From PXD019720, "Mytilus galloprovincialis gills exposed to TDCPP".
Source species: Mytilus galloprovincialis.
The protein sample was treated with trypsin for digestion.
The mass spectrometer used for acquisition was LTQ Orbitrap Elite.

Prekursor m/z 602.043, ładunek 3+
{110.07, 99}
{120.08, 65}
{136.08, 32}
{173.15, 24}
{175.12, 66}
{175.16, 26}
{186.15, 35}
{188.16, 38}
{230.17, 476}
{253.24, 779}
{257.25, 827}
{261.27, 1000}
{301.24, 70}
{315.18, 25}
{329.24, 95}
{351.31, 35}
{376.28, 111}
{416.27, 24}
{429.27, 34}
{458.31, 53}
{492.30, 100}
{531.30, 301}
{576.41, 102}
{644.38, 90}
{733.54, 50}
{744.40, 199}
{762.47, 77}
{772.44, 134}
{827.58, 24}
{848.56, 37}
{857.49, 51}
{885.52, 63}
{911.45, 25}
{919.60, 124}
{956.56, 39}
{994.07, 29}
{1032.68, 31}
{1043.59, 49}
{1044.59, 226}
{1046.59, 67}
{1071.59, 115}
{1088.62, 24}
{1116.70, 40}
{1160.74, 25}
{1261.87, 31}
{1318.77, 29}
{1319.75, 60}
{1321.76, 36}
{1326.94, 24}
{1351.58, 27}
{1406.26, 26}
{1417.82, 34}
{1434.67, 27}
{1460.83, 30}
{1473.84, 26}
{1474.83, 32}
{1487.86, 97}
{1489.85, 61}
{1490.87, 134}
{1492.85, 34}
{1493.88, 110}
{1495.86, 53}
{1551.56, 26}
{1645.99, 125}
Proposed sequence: [+229.1629]-VSDIQIADK[+229.1629]K[+229.1629]
Match probability: 99%
Mods: a TMT 6/10/11-plex tag on the N-terminus, a TMT 6/10/11-plex tag on K9 and a TMT 6/10/11-plex tag on K10; Intensity explained: 26%; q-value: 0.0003; From protein: NF-kappa-B inhibitor zeta (MGAL_10B036012, A0A8B6CK78); Protein positions: 156-165
Fragment assignments: whole tag = 230.17 | a1 = 301.24 | b1 = 329.24 | y1 = 376.28 | b2 = 416.27 | b3 = 531.30 | b4 = 644.38 | y2 = 733.54 | b5 = 772.44 | y3 = 848.56 | b6 = 885.52 | y4 = 919.60 | b7 = 956.56 | y5 = 1032.68 | b8 = 1071.59 | y6 = 1160.74